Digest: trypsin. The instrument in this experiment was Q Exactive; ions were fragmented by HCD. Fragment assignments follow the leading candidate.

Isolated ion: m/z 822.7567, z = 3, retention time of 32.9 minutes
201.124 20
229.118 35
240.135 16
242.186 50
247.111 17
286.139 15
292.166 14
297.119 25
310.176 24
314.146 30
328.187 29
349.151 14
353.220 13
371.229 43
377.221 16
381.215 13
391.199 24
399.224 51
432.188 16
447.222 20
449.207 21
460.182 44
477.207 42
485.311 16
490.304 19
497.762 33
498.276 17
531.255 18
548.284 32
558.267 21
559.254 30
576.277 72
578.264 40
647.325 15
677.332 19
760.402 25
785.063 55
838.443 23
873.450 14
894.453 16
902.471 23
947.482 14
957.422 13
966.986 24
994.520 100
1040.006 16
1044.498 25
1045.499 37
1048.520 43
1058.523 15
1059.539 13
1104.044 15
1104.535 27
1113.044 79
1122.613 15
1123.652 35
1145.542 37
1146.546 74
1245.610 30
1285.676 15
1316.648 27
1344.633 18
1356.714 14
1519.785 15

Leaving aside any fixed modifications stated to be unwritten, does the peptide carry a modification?
No, there is none to report.

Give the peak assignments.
{"242.186": "b2", "353.220": "b3-H2O", "371.229": "b3", "391.199": "internal GVYA", "497.762": "y8 2+", "647.325": "y5", "760.402": "y6", "785.063": "y19 3+", "838.443": "y14 2+", "902.471": "y15 2+", "947.482": "b8", "966.986": "y16 2+", "994.520": "y8", "1040.006": "y17-NH3 2+", "1048.520": "y17 2+", "1104.044": "y18-H2O 2+", "1104.535": "y18-NH3 2+", "1113.044": "y18 2+", "1122.613": "y9", "1285.676": "y10", "1316.648": "a11", "1344.633": "b11", "1356.714": "y11", "1519.785": "y12"}

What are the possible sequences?
LKEYEQGVYAYKPHIEELEK - very high, 99%